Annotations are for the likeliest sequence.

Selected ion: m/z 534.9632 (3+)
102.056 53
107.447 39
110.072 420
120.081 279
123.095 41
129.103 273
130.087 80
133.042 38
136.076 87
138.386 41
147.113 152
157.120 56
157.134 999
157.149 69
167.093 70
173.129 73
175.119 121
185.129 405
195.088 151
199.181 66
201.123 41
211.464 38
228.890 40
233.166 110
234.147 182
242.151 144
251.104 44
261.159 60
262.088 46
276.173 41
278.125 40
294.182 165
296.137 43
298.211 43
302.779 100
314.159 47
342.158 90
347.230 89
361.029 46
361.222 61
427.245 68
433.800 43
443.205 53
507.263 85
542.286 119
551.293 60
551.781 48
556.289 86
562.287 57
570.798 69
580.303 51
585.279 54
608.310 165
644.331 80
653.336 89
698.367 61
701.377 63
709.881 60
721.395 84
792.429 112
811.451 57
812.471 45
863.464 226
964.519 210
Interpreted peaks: y1 (147.113); y2 (234.147); y3 (347.230); y4 (507.263); y5 (608.310); y6 (721.395); y7 (792.429); y8 (863.464); y9 (964.519); y10++ (551.293); y12++ (653.336); y13++ (709.881); b2 (185.129); b3 (298.211); b8 (811.451); y1-H2O (129.103); y1-NH3 (130.087); y10-H2O++ (542.286); y11-H2O++ (570.798); y12-H2O++ (644.331); y13-NH3++ (701.377); a2 (157.134); int GH-CO (167.093); int LS-CO (173.129); int GH (195.088); int LS (201.123); int LF-CO (233.166); int LF (261.159); int TC[+57.0215] (262.088); int GHT-H2O (278.125); int GHT (296.137); int FGH (342.158); int FGHT (443.205); imm. H (110.072); imm. F (120.081); imm. C(cam) (133.042)
First choice: ALLFGHTAAITC[+57.0215]LSK
Estimated probability: 99%
Elemental formula: C72H119N19O20S
Mass error: +4.9 ppm
Share of listed intensity explained: 74%
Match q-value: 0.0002
Protein: WD repeat-containing protein 7 (Wdr7, Q9ERH3)
Residues: 58-72
Precursor neutral mass: 1601.868 Da

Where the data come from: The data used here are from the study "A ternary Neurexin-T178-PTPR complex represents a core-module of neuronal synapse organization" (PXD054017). The study's record names Mus musculus and Rattus norvegicus. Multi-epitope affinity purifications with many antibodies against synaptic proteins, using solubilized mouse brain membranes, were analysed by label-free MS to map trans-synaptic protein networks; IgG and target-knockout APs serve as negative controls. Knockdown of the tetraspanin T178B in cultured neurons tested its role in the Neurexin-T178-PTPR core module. The protease used was trypsin. Fragment ions were generated by HCD.